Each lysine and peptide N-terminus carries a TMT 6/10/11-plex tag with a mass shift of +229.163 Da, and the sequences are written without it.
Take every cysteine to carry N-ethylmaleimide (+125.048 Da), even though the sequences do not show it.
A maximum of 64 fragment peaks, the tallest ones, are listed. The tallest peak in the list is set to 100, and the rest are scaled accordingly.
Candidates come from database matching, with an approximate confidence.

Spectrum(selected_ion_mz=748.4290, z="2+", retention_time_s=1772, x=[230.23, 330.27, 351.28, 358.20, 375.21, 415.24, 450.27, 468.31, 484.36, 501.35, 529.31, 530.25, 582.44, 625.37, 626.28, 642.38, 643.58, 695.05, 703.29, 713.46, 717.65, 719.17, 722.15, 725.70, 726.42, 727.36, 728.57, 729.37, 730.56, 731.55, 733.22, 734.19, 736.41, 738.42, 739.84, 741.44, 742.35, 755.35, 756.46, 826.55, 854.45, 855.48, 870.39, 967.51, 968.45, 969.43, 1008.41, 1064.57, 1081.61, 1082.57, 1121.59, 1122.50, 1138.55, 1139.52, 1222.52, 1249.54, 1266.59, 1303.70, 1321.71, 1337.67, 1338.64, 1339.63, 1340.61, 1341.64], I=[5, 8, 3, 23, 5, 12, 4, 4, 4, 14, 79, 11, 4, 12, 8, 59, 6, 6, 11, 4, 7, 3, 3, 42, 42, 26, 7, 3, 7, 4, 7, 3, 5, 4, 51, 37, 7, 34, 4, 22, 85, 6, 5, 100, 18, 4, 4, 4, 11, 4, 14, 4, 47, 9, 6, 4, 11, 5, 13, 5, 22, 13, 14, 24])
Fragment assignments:
m/z 375.21: y3
m/z 642.38: y6
m/z 741.44: y7
m/z 870.39: y8
m/z 967.51: y9
m/z 484.36: y9^2+
m/z 1081.61: y10
m/z 1138.55: y11
m/z 358.20: b1
m/z 415.24: b2
m/z 529.31: b3
m/z 626.28: b4
m/z 755.35: b5
m/z 854.45: b6
m/z 1008.41: b8
m/z 1121.59: b9
m/z 1222.52: b10
m/z 1321.71: b11
m/z 625.37: y6-NH3
m/z 1064.57: y10-NH3
m/z 738.42: b5-NH3
m/z 1303.70: b11-H2O
m/z 330.27: a1
m/z 501.35: a3
m/z 739.84: precursor-H2O^2+
m/z 530.25: b3 isotope
m/z 643.58: y6 isotope
m/z 742.35: y7 isotope
m/z 756.46: b5 isotope
m/z 855.48: b6 isotope
m/z 968.45: y9 isotope
m/z 1082.57: y10 isotope
m/z 1122.50: b9 isotope
m/z 1139.52: y11 isotope
Leading candidate: QGNPEVPGITVR
Chance of being right: 0.99
Alternative assignments: none found
Modifications: only the fixed ones
Chemical formula: C62[13C]4H111N18[15N]O20
Precursor error: +5.2 ppm
Backbone bonds with an ion: 10 of 11
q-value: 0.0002
Stretches of unproven order: P7-G8

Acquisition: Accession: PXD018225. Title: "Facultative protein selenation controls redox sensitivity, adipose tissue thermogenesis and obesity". Sample species: Mus musculus. Proteins were subjected to digestion with trypsin. The instrument in this experiment was LTQ Orbitrap Velos; ions were fragmented by CID. Fragments were measured at unit resolution, so match them within 0.5 m/z.